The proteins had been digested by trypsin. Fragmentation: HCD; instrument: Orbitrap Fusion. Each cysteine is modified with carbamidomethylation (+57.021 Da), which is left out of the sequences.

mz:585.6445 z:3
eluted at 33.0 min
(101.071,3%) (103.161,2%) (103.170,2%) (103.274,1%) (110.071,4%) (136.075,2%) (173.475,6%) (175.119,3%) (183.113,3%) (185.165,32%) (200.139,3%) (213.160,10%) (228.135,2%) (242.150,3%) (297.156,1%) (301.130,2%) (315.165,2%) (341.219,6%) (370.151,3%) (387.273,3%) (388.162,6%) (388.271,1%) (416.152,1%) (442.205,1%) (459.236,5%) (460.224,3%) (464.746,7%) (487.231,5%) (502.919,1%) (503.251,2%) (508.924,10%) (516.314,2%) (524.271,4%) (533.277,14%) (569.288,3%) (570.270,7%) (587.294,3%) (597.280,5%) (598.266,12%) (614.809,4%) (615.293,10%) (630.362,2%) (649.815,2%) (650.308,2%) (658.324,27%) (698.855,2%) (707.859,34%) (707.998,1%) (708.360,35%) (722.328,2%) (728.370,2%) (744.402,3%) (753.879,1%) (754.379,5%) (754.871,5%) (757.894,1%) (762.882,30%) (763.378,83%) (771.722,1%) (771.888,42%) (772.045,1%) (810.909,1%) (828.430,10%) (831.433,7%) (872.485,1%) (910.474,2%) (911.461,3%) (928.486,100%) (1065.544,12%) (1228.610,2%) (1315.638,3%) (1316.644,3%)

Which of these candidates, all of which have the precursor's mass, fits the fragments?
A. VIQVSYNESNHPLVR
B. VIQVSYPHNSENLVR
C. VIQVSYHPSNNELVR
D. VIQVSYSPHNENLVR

C, which is VIQVSYHPSNNELVR. Matched b and y ions per candidate: 13 for A, 15 for B, 19 for C and 15 for D.

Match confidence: 99%
Fragment assignments:
- 928.486: y8
- 763.378: y13-NH3++
- 771.888: y13++
- 708.360: y12++ isotope
- 707.859: y12++
- 185.165: a2
- 762.882: y13-H2O++
- 658.324: y11++
- 533.277: y9++
- 1065.544: y9
- 828.430: y14++
- 213.160: b2
- 831.433: y7
- 464.746: y8++
- 341.219: b3
- 388.162: internal SYH
- 487.231: internal VSYH
- 524.271: y9-H2O++
- 110.071: H immonium
- 614.809: y10++
- 387.273: y3
- 200.139: internal QV-CO
- 1316.644: y11 isotope
- 242.150: internal IQ
- 370.151: internal SYH-H2O
- 911.461: y8-NH3
- 744.402: y6
- 1315.638: y11
- 175.119: y1
- 101.071: Q immonium
- 301.130: internal YH
- 910.474: y8-H2O
- 630.362: y5
- 649.815: y11-NH3++
- 698.855: y12-H2O++
- 315.165: internal QVS
- 136.075: Y immonium
- 516.314: y4
- 228.135: internal QV
- 1228.610: y10
- 297.156: internal QVS-H2O